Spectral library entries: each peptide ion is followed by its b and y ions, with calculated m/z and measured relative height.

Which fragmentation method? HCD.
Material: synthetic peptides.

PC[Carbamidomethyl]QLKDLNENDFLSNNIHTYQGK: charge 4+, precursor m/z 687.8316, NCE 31
147.11 (170) y1
204.13 (445) y2
258.09 (594) b2
332.19 (227) y3
367.19 (241) y6²⁺
371.68 (314) b6²⁺
386.15 (585) b3
428.22 (251) b7²⁺
480.75 (75) y8²⁺
495.26 (415) y4
499.23 (550) b4
537.77 (64) y9²⁺
549.77 (201) b9²⁺
581.29 (639) y10²⁺
596.30 (507) y5
606.79 (199) b10²⁺
627.33 (89) b5
637.83 (604) y11²⁺
664.30 (619) b11²⁺
711.36 (416) y12²⁺
733.36 (999) y6
742.36 (288) b6
768.88 (167) y13²⁺
825.90 (274) y14²⁺
846.45 (267) y7
855.44 (179) b7
890.42 (99) y15²⁺
951.94 (69) b16²⁺
960.49 (215) y8
969.48 (100) b8
1074.53 (184) y9
1161.56 (624) y10
1274.65 (207) y11

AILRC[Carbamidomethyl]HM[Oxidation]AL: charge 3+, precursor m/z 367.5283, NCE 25
132.10 (70) y1
185.13 (119) b2
203.14 (50) y2
350.17 (69) y3
376.21 (172) b6²⁺
402.19 (130) y6²⁺
449.72 (544) b7²⁺
458.73 (999) y7²⁺
485.24 (114) b8²⁺
487.23 (9) y4
515.27 (275) y8²⁺
614.34 (4) b5
647.26 (12) y5
751.40 (56) b6
803.37 (25) y6
916.45 (4) y7

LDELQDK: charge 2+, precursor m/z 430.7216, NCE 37
147.11 (999) y1
229.12 (354) b2
262.14 (636) y2
358.16 (219) b3
390.20 (301) y3
503.28 (342) y4
632.33 (156) y5
747.35 (630) y6

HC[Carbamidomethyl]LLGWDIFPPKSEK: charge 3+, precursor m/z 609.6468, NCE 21
147.11 (67) y1
298.10 (129) b2
343.20 (393) y6²⁺
384.19 (39) b6²⁺
411.18 (28) b3
416.73 (267) y7²⁺
441.70 (98) b7²⁺
473.27 (117) y8²⁺
498.24 (185) b8²⁺
524.26 (110) b4
530.79 (36) y9²⁺
571.78 (93) b9²⁺
581.29 (86) b5
588.34 (148) y5
685.39 (999) y6
765.42 (215) y13²⁺
767.37 (44) b6
832.46 (444) y7
840.91 (101) b14²⁺
845.44 (261) y14²⁺
882.39 (598) b7
945.54 (75) y8
995.48 (470) b8
1142.55 (111) b9

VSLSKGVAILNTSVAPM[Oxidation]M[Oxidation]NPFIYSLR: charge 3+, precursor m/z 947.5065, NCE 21
175.12 (28) y1
375.24 (115) y3
538.30 (150) y4
541.83 (29) b11²⁺
592.36 (74) b12²⁺
635.87 (51) b13²⁺
651.38 (24) y5
671.41 (83) b7
685.41 (44) b14²⁺
700.84 (999) y11²⁺
720.92 (124) b15²⁺
736.36 (464) y12²⁺
742.45 (35) b8
785.89 (38) y13²⁺
829.41 (17) y14²⁺
855.53 (81) b9
895.50 (89) y7
936.95 (33) y16²⁺
968.61 (62) b10
973.51 (44) b19²⁺
993.49 (38) y17²⁺
1009.55 (33) y8
1050.04 (25) y18²⁺
1082.66 (15) b11
1152.11 (37) b22²⁺
1156.58 (28) y9
1183.70 (20) b12
1270.74 (27) b13
1369.80 (100) b14
1400.67 (400) y11
1440.84 (233) b15
1471.71 (126) y12